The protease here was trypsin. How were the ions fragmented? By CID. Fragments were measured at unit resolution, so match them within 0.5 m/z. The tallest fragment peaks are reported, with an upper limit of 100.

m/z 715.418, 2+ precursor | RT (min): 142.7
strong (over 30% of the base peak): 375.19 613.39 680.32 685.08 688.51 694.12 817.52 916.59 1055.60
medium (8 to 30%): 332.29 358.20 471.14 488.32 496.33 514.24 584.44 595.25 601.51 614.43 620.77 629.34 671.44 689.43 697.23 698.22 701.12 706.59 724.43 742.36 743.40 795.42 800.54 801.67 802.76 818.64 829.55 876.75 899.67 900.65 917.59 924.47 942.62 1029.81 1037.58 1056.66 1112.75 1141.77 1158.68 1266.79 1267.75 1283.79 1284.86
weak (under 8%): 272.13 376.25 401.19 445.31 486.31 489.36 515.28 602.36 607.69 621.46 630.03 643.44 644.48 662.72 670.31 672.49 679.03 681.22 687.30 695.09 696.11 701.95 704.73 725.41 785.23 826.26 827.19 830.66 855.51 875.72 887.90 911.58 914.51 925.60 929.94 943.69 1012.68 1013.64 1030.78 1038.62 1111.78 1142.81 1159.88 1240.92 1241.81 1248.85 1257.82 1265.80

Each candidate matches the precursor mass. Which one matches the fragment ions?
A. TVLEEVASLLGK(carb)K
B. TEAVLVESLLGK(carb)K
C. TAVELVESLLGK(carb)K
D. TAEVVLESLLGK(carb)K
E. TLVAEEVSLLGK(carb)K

Candidate C. Ion matches (b and y): 11 for A, 17 for B, 20 for C, 17 for D and 13 for E.

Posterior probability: 0.90
Interpreted peaks:
272.13: b3
358.20: y3-NH3
375.19: y3
376.25: y3 isotope
401.19: b4
486.31: a5
488.32: y4
489.36: y4 isotope
496.33: b5-H2O
514.24: b5
515.28: b5 isotope
584.44: y5-NH3
601.51: y5
602.36: y5 isotope
613.39: b6
614.43: b6 isotope
629.34: y11++
671.44: y6-NH3
688.51: y6
689.43: y6 isotope
706.59: p-H2O++
724.43: b7-H2O
725.41: b7-H2O isotope
742.36: b7
743.40: b7 isotope
817.52: y7
818.64: y7 isotope
829.55: b8
830.66: b8 isotope
914.51: a9
916.59: y8
917.59: y8 isotope
924.47: b9-H2O
925.60: b9-H2O isotope
942.62: b9
943.69: b9 isotope
1012.68: y9-NH3
1013.64: y9-NH3 isotope
1029.81: y9
1030.78: y9 isotope
1037.58: b10-H2O
1038.62: b10-H2O isotope
1055.60: b10
1056.66: b10 isotope
1112.75: b11
1158.68: y10
1257.82: y11
1265.80: b12-H2O
1266.79: b12-NH3
1267.75: b12-NH3 isotope
1283.79: b12
1284.86: b12 isotope